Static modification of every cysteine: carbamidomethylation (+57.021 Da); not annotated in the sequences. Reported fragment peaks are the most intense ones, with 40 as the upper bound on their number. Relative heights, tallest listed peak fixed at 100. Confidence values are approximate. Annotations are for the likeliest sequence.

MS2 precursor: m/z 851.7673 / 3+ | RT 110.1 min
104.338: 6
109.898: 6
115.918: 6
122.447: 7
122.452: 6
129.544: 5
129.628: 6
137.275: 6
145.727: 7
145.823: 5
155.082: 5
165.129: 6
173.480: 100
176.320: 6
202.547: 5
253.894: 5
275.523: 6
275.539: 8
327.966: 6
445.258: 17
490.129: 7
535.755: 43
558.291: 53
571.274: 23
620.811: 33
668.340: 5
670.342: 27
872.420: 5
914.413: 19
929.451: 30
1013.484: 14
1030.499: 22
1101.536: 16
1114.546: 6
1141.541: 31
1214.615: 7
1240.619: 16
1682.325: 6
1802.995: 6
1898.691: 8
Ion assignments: 558.291 -> y5+, 1141.541 -> b12+, 929.451 -> y8+, 1030.499 -> y9+, 914.413 -> b9+, 1101.536 -> y10+, 1240.619 -> b13+, 1013.484 -> b10+, 1214.615 -> y11+, 668.340 -> y6-H2O+
Interpretation: TPTGDEEIAVGAVVLATGWQPQDAK
Probability correct: 0.90
Mods: none
Monoisotopic mass: 2552.2758 Da
Matched intensity: 35%
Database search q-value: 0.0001
Protein match: Heterodisulfide reductase, iron-sulfur-binding subunit, putative (DVU_0849, Q72DT0)
Observed mass: 2552.280 Da
Residues the ladder does not order: T1-A9, G11-A12, G18-Q20, P21-K25

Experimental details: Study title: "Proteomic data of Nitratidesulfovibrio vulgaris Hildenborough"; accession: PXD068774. Species: Nitratidesulfovibrio vulgaris str. Hildenborough. Recorded for this sample: strain: Hildenborough DSM 644; material: whole cell pellet; treatment: no sulfamethoxazole; dose: 0 µM; medium: hydrogen, acetate, sulfate; time: day 31, late stationary phase; extract: tryptic digest of crude extract. Proteins were proteolysed with trypsin. Precursors were fragmented using HCD; instrument: Orbitrap Fusion.